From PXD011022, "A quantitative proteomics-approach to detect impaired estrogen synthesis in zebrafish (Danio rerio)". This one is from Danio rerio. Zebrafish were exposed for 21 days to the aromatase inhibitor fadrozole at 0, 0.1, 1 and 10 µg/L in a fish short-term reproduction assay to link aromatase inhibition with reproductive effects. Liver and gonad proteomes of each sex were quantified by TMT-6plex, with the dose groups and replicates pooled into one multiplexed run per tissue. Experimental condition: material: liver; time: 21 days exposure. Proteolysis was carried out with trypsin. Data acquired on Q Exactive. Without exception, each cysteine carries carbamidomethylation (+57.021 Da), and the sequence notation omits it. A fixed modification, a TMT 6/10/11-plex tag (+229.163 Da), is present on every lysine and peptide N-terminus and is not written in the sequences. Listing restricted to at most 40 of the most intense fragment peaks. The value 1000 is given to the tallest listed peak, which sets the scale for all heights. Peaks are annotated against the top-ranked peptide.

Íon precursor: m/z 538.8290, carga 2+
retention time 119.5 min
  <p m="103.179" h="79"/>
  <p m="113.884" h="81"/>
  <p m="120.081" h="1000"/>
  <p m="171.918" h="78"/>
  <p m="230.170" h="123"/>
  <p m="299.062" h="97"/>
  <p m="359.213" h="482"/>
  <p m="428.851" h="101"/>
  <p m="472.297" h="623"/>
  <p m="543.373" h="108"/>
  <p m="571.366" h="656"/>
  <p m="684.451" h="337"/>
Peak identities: 359.213 (b1), 472.297 (b2), 571.366 (b3), 684.451 (b4), 543.373 (a3), 120.081 (Imm-F), 230.170 (whole tag)
Hits: {"EIVLNFL": "probable, 90%"}
Calculated mass: 1075.6480 Da; Error: -4.3 ppm; From protein: ATP synthase subunit alpha (atp5fa1, Q08BA1); Position in protein: 541-547; Protein's organism: Danio rerio; Precursor neutral mass: 1075.643 Da; Cleavage: one end was not made by the enzyme; Order not fixed by the main ion series: N5-L7